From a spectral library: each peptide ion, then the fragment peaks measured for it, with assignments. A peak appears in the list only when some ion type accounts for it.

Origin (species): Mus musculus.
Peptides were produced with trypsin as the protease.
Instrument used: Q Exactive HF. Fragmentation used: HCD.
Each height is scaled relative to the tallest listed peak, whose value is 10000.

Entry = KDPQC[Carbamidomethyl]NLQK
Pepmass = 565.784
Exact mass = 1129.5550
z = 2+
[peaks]
    101.0710	1036 = immonium Q
    101.1074	401 = a1
    129.1020	10000 = y1-H2O
    130.0859	1615 = y1-NH3
    147.1124	1852 = y1
    226.1180	3474 = b2-H2O
    227.1018	807 = b2-NH3
    244.1285	1613 = b2
    257.1600	729 = y2-H2O
    258.1435	1268 = y2-NH3
    275.0806	496 = internal C[Carbamidomethyl]N
    275.1707	455 = y2
    388.1634	582 = internal C[Carbamidomethyl]NL
    388.2527	269 = y3
    435.7068	415 = y7-NH3++
    444.2225	1560 = y7++
    469.2398	236 = b4
    500.1897	1017 = internal PQC[Carbamidomethyl]N
    502.2992	397 = y4
    613.2758	1091 = internal PQC[Carbamidomethyl]NL
    645.3036	296 = y5-NH3
    662.3273	1469 = y5
    726.2845	311 = b6-NH3
    741.3312	386 = internal PQC[Carbamidomethyl]NLQ
    743.3144	495 = b6
    773.3619	487 = y6-NH3
    790.3864	627 = y6
    839.3726	239 = b7-NH3
    856.3954	532 = b7
    870.4113	699 = y7-NH3
    887.4371	3708 = y7
    1002.4687	704 = y8
Confidence: near certain

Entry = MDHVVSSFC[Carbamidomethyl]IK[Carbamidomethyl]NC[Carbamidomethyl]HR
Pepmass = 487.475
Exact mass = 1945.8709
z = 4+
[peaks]
    104.0529	978 = immonium M
    110.0714	2822 = immonium H
    112.0867	351 = immonium R-NH3
    120.0805	10000 = immonium F
    133.0425	2313 = immonium C(cam)
    175.1185	3677 = y1
    209.1402	514 = internal HV-CO
    225.0972	311 = internal DH-CO
    237.1345	315 = internal HV
    253.0925	2715 = internal DH
    308.1055	505 = internal FC[Carbamidomethyl]
    312.1775	1160 = y2
    352.1608	1053 = internal DHV
    366.1201	993 = b3-H2O
    384.1326	4631 = b3
    386.1866	568 = y5++
    442.7265	1166 = y6++
    455.2052	800 = a4
    472.2053	1081 = y3
    483.2010	2156 = b4
    514.2288	1074 = y7-NH3++
    522.7444	2489 = y7++
    569.2250	301 = y4-NH3
    582.2680	1020 = b5
    586.2497	3459 = y4
    596.2756	796 = y8++
    639.7917	518 = y9++
    683.3051	755 = y10++
    754.3427	287 = y5-NH3
    771.3676	3569 = y5
    884.4438	1503 = y6
Confidence: very likely